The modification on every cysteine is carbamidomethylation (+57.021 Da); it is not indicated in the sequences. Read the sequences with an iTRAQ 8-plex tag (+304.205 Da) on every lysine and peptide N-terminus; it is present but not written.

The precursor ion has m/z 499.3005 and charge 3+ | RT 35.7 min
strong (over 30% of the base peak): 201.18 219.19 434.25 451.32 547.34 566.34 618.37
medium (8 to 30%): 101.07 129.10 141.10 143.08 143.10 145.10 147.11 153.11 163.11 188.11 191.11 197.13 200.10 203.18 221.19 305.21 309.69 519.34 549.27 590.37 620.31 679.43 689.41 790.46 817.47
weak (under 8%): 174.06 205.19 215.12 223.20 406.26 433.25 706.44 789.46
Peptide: ELAAQLDK
Confidence: 0.99
Chemical formula: C52[13C]14H114N16[15N]2O20; Monoisotopic mass: 1494.8867 Da; Bonds covered: 7 of 7; Protein: GB1/RHD3-type G domain-containing protein (LOC102170144, A0A452FG86); Residues: 383-390; Organism: Capra hircus
Interpreted peaks: y1 = 451.32 | y2 = 566.34 | y3 = 679.43 | b1 = 434.25 | b2 = 547.34 | b3 = 618.37 | b4 = 689.41 | b5 = 817.47 | y4-NH3 = 790.46 | a1 = 406.26 | a2 = 519.34 | AA internal = 143.08 | AQ internal = 200.10 | imm Q = 101.07 | whole tag = 305.21

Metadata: Biological source: Capra hircus. Recorded for this sample: strain: Anhui white goat; material: ovary; itraq mix: prepubertal and pubertal ovaries. Peptides were produced with trypsin as the protease. Mass spectrometer used: Q Exactive HF.